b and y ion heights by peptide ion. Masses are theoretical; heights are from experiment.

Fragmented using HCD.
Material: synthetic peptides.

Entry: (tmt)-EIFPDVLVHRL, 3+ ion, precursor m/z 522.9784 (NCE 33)
#1 213.135; 10.0 y3++
#2 262.669; 18.0 y4++
#3 288.203; 9.0 y2
#4 319.211; 19.0 y5++
#5 359.213; 13.0 b1
#6 368.745; 13.0 y6++
#7 425.262; 64.0 y3
#8 426.259; 12.0 y7++
#9 472.297; 57.0 b2
#10 474.785; 21.0 y8++
#11 524.330; 100.0 y4
#12 548.319; 1.0 y9++
#13 619.365; 81.0 b3
#14 637.414; 60.0 y5
#15 736.483; 14.0 y6
#16 831.445; 66.0 b5
#17 851.510; 12.0 y7
#18 930.513; 24.0 b6
#19 948.562; 8.0 y8
#20 1043.597; 5.0 b7

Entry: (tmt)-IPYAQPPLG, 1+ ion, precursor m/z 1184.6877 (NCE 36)
#1 189.123; 3.0 y2
#2 286.176; 38.0 y3
#3 343.254; 100.0 b1
#4 383.229; 86.0 y4
#5 440.307; 9.0 b2
#6 603.370; 31.0 b3
#7 674.407; 42.0 b4
#8 802.466; 29.0 b5
#9 899.519; 1.0 b6

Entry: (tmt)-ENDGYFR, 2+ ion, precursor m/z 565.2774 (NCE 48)
#1 175.119; 100.0 y1
#2 322.187; 16.0 y2
#3 359.213; 34.0 b1
#4 473.256; 36.0 b2
#5 485.251; 4.0 y3
#6 542.272; 95.0 y4
#7 588.283; 85.0 b3
#8 645.304; 72.0 b4
#9 657.299; 4.0 y5
#10 771.342; 10.0 y6
#11 808.367; 9.0 b5

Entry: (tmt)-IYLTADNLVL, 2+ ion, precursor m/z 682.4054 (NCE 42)
#1 132.102; 2.0 y1
#2 231.170; 9.0 y2
#3 343.254; 42.0 b1
#4 344.254; 4.0 y3
#5 506.318; 55.0 b2
#6 619.402; 71.0 b3
#7 720.449; 43.0 b4
#8 791.486; 18.0 b5
#9 906.513; 100.0 b6
#10 1020.556; 55.0 b7
#11 1021.556; 22.0 y9
#12 1133.640; 3.0 b8

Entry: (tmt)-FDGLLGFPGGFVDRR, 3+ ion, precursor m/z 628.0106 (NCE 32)
#1 166.114; 100.0 y2++
#2 175.119; 17.0 y1
#3 223.627; 25.0 y3++
#4 273.161; 3.0 y4++
#5 331.220; 15.0 y2
#6 346.696; 2.0 y5++
#7 375.206; 5.0 y6++
#8 377.239; 2.0 b1
#9 446.247; 6.0 y3
#10 452.243; 79.0 y8++
#11 492.266; 18.0 b2
#12 525.778; 7.0 y9++
#13 545.315; 2.0 y4
#14 549.287; 9.0 b3
#15 554.288; 7.0 y10++
#16 610.830; 3.0 y11++
#17 662.371; 37.0 b4
#18 695.883; 21.0 y13++
#19 749.405; 2.0 y6
#20 753.397; 5.0 y14++
#21 775.455; 16.0 b5
#22 806.427; 5.0 y7
#23 832.477; 75.0 b6
#24 854.456; 11.0 b14++
#25 903.480; 16.0 y8
#26 979.545; 44.0 b7
#27 1107.569; 2.0 y10
#28 1190.641; 2.0 b10
#29 1337.709; 3.0 b11
#30 1436.778; 3.0 b12
#31 1551.804; 21.0 b13

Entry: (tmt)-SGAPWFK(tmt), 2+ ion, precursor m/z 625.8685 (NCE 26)
#1 317.202; 15.0 b1
#2 374.224; 10.0 b2
#3 376.276; 22.0 y1
#4 445.261; 82.0 b3
#5 523.344; 15.0 y2
#6 542.314; 2.0 b4
#7 709.423; 5.0 y3
#8 728.393; 9.0 b5
#9 806.476; 100.0 y4
#10 875.461; 12.0 b6
#11 877.513; 7.0 y5
#12 934.535; 17.0 y6

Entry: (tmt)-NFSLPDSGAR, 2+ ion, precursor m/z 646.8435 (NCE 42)
#1 175.119; 39.0 y1
#2 246.156; 3.0 y2
#3 303.178; 5.0 y3
#4 344.213; 31.0 b1
#5 390.210; 100.0 y4
#6 491.282; 16.0 b2
#7 505.237; 2.0 y5
#8 578.314; 33.0 b3
#9 602.289; 8.0 y6
#10 691.398; 15.0 b4
#11 715.373; 2.0 y7
#12 802.405; 4.0 y8
#13 903.477; 5.0 b6
#14 949.474; 3.0 y9
#15 1047.531; 1.0 b8

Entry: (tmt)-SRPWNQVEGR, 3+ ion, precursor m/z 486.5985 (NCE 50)
#1 175.119; 86.3 y1
#2 232.140; 100.0 y2
#3 237.155; 5.5 b2++
#4 317.202; 32.9 b1
#5 361.183; 32.9 y3
#6 378.721; 2.7 b4++
#7 435.743; 20.5 b5++
#8 460.251; 17.8 y4
#9 473.303; 5.5 b2
#10 499.772; 11.0 b6++
#11 549.306; 1.4 b7++
#12 588.310; 9.6 y5
#13 702.353; 19.2 y6
#14 756.435; 2.7 b4
#15 870.478; 6.8 b5
#16 888.432; 11.0 y7
#17 985.485; 11.0 y8